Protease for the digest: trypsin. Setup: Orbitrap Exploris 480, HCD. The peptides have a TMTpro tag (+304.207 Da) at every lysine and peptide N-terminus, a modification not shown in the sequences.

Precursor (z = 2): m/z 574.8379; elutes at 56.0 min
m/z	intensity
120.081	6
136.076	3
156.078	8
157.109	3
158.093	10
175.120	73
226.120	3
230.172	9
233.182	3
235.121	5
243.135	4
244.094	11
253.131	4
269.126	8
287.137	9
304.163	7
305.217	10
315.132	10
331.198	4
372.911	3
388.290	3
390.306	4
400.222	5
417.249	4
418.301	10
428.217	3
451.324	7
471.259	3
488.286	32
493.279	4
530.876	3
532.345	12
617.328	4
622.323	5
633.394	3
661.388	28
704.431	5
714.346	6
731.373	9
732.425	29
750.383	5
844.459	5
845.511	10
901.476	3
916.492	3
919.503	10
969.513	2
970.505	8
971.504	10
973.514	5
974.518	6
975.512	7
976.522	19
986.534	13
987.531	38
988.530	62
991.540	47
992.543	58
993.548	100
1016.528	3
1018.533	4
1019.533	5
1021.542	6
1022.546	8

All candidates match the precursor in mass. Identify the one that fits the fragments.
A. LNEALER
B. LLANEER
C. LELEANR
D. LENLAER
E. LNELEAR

Option A.

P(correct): 99%
Labelled peaks:
157.109,y1-H2O
158.093,y1-NH3
175.120,y1
287.137,y2-NH3
304.163,y2
305.217,whole tag
315.132,int. NEA
390.306,a1
400.222,y3-NH3
417.249,y3
418.301,b1
428.217,int. NEAL
471.259,y4-NH3
488.286,y4
532.345,b2
617.328,y5
633.394,a3
661.388,b3
704.431,a4
714.346,y6-NH3
731.373,y6
732.425,b4
845.511,b5